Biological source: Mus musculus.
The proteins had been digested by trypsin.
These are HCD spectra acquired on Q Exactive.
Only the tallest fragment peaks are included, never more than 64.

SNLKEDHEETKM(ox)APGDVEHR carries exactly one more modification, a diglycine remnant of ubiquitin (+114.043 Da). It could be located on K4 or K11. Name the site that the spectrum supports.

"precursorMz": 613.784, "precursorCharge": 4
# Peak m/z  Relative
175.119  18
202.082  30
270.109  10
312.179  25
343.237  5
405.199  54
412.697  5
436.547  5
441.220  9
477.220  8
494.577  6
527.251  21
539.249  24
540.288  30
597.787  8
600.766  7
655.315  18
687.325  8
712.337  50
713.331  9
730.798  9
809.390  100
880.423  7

K11 bears the modification, and the peptide is SNLKEDHEETK(gg)M(ox)APGDVEHR. What is seen for b7^2 at 412.697, b8^2 at 477.220 and b6 at 687.325 fits K11 and does not fit K4.

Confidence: fairly confident
Fragment ions: y1 at 175.119; y2 at 312.179; y3 at 441.220; y4 at 540.288; y5 at 655.315; y6 at 712.337; y7 at 809.390; y7^2 at 405.199; y8 at 880.423; b2 at 202.082; b6 at 687.325; b7^2 at 412.697; b8^2 at 477.220; b11^2 at 713.331; p-CH4SO^4 at 597.787; int. PGD at 270.109